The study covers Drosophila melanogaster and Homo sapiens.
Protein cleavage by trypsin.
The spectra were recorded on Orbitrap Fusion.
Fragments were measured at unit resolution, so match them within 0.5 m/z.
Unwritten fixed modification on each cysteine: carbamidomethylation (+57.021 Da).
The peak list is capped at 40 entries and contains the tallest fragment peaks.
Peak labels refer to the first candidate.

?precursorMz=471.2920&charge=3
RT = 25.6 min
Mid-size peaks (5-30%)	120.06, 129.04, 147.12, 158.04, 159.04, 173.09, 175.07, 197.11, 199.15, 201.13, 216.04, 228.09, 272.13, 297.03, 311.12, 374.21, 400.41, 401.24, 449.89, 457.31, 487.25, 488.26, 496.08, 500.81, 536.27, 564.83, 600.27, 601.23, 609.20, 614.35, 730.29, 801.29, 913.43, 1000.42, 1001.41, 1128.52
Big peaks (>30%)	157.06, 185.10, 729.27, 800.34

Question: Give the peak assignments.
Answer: 175.07 (y(1) +R) | 374.21 (y(3) +AK) | 487.25 (y(4) +L) | 600.27 (y(5) +I) | 729.27 (y(6) +E) | 800.34 (y(7) +A) | 400.41 (y(7)++) | 913.43 (y(8) +L) | 457.31 (y(8)++) | 1000.42 (y(9) +S) | 500.81 (y(9)++) | 536.27 (y(10)++ +A) | 1128.52 (y(11) +G) | 564.83 (y(11)++) | 614.35 (y(12)++ +V) | 185.10 (b(2) +AI) | 157.06 (a(2) or y(1)-H2O) | 488.26 (y(4) M+1) | 601.23 (y(5) M+1) | 730.29 (y(6) M+1) | 801.29 (y(7) M+1) | 1001.41 (y(9) M+1)

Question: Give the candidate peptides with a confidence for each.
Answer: AIVGASLAEILAKR
Reliability: confident

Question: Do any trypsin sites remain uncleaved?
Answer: After K13; 1 in total.

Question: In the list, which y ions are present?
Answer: y1, y3, y4, y5, y6, y7, y8, y9, y10, y11 and y12.

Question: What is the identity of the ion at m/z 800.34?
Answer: Peak m/z 800.34 -> y(7): the last 7 residues (AEILAKR), charge 1+.